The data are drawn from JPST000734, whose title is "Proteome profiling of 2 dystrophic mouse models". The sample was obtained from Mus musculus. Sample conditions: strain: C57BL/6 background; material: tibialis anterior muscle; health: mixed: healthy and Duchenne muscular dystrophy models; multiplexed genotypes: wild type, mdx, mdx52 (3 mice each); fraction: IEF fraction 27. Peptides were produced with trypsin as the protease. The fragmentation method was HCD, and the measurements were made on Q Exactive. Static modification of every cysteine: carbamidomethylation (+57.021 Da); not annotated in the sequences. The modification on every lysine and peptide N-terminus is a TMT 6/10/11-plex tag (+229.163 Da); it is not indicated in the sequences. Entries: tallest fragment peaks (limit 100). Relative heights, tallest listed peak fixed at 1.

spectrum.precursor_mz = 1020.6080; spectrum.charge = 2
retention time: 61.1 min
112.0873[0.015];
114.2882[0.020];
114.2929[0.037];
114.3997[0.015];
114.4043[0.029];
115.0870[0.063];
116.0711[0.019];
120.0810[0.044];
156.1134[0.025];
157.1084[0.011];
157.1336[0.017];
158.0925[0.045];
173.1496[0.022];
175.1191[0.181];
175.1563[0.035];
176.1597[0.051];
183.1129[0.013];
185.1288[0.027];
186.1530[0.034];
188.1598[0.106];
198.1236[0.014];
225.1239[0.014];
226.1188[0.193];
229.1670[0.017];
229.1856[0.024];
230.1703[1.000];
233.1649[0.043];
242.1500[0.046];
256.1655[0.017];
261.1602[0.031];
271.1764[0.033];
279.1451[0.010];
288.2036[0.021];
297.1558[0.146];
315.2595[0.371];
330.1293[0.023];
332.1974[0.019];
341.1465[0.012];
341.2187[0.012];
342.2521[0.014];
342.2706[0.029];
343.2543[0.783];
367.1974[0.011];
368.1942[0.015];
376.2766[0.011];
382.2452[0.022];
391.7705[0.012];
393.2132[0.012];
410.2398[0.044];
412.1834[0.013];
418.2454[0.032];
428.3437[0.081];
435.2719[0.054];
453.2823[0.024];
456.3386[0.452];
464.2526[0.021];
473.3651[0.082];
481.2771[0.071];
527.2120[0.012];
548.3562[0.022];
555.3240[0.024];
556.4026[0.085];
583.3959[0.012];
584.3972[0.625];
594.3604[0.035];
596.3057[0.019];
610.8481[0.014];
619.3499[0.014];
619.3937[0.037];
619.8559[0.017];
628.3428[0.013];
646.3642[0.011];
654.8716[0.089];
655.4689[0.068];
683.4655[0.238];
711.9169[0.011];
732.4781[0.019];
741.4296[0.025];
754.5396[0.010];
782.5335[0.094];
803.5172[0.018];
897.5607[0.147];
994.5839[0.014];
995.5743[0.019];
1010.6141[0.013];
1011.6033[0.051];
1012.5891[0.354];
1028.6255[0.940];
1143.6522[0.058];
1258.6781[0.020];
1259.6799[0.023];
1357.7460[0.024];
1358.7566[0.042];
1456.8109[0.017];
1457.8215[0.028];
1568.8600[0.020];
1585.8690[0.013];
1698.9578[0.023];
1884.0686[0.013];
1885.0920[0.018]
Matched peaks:
y(1) +R 175.1191
y(2) +L 288.2036
y(3) +F 435.2719
y(4) +I 548.3562
y(5) +A 619.3937
y(6) +L 732.4781
y(7) +A 803.5172
y(9) +PQ 1028.6255
y(10) +D 1143.6522
y(11) +D 1258.6781
y(12) +V 1357.7460
y(13) +V 1456.8109
b(1) +L 343.2543
b(2) +L 456.3386
b(3) +Q 584.3972
b(4) +V 683.4655
b(5) +V 782.5335
b(6) +D 897.5607
b(7) +D 1012.5891
y(1)-H2O 157.1084
y(1)-NH3 158.0925
y(2)-NH3 271.1764
y(3)-NH3 418.2454
b(7)-H2O 994.5839
a(1) 315.2595
a(2) 428.3437
a(3) 556.4026
a(4) 655.4689
a(5) 754.5396
p-H2O²⁺ 1011.6033
int AL-CO 157.1336
int AL 185.1288
int PQ-CO 198.1236
int PQ 226.1188
int IF-CO 233.1649
int LQ 242.1500
int ALA 256.1655
int IF 261.1602
int PQA 297.1558
int VDD 330.1293
int AIF 332.1974
int DPQ 341.1465
int LQV 341.2187
int PQAL 410.2398
int DPQA 412.1834
int PQALA 481.2771
int PQALAI 594.3604
immonium R-NH3 112.0873
immonium F 120.0810
cleaved tag 230.1703
y(11) isotope 1259.6799
y(13) isotope 1457.8215
Candidates:
1. LLQVVDDPQALAIFLR | 0.99
Modifications: only the fixed ones
Molecular formula: C92[13C]4H159N22[15N]O25
Taxon: Mus musculus
Stretches of unproven order: P8-Q9